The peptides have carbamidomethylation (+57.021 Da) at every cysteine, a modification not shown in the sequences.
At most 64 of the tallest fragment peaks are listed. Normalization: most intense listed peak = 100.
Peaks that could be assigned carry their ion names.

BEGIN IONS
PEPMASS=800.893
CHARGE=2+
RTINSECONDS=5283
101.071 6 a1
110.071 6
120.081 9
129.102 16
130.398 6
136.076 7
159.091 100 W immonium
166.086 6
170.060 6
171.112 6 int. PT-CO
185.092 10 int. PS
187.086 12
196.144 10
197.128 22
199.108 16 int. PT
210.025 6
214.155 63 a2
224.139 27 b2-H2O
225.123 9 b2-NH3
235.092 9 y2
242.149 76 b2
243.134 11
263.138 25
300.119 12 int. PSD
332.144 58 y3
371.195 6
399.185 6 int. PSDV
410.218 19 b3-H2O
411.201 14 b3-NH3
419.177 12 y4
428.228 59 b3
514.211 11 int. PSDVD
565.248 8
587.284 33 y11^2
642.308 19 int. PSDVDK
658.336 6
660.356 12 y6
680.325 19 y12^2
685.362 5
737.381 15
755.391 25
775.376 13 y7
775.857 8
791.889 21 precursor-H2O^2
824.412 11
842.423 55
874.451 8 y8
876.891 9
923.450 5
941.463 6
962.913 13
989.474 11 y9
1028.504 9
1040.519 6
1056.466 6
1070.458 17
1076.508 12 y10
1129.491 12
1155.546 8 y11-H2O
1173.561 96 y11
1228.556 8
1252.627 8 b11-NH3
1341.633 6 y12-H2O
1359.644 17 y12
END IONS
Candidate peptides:
* QLWPSDVDKLSPTD: 0.99
Mods: none; Calculated mass: 1599.7781 Da; Explained intensity: 68%; Backbone bonds with an ion: 10 of 13; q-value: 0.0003; Order taken from the database: Q1-L2, K9-L10, T13-D14

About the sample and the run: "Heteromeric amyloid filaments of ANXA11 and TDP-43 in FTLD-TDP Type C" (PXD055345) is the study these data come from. The sample is from Homo sapiens. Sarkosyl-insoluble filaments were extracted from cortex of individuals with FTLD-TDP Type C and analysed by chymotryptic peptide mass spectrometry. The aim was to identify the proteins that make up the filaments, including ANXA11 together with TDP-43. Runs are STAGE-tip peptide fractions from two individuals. Sarkosyl-insoluble filaments, HFIP disassembly, urea, reduction/alkylation, chymotrypsin digestion, STAGE-tip fractionation (5-60% MeCN), nanoLC C18, Q Exactive Plus, DDA top15. Recorded for this sample: material: prefrontal cortex, sarkosyl-insoluble filament extract; clinical group: FTLD-TDP type C; extract: sarkosyl-insoluble, chymotrypsin digest; fraction: 2. The enzyme used for digestion was chymotrypsin. For these measurements the instrument was Q Exactive Plus and fragmentation was done by HCD.